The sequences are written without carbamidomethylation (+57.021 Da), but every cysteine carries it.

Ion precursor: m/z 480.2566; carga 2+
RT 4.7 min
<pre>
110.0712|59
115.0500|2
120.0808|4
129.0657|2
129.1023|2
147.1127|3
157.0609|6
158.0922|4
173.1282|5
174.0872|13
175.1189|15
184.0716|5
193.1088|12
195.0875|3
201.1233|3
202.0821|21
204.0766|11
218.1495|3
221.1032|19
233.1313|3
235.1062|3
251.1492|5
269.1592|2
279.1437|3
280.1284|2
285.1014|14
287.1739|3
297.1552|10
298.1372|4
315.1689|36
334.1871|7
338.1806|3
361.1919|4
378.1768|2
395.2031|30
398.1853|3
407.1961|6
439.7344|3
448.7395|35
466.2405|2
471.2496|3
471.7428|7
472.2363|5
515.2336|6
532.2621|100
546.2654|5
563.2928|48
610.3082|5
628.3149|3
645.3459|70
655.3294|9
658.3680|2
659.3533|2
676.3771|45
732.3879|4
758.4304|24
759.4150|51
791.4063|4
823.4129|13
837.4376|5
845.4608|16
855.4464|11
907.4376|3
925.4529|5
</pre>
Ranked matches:
1. NSLLHGYR (0.99)
Chemical formula: C42H66N14O12; Cleavages seen: 7 of 7; Residues whose order the peaks leave open: none
Explained peaks:
y4: 532.26
y5: 645.35
immonium H: 110.07
b3: 315.17
y3: 395.20
y6: 758.43
b2: 202.08
y7: 845.46
y1: 175.12
a2: 174.09
b3-H2O: 297.16
parent-NH3²⁺: 471.74
y4-NH3: 515.23
int. LH: 251.15
b2-H2O: 184.07
int. SL-CO: 173.13
y1-NH3: 158.09
b3-NH3: 298.14
a3: 287.17
y5-NH3: 628.31
int. SL: 201.12
y2: 338.18
int. HG: 195.09
parent-H2O²⁺: 471.25
y3-NH3: 378.18

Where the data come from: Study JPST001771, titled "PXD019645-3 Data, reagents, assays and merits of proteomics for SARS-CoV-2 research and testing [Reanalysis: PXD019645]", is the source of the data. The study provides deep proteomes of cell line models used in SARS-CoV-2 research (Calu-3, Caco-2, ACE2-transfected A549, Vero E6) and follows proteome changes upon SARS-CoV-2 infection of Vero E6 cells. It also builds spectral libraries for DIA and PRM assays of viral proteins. Experimental condition: material: cells. Digest: trypsin. Run on Orbitrap Fusion Lumos.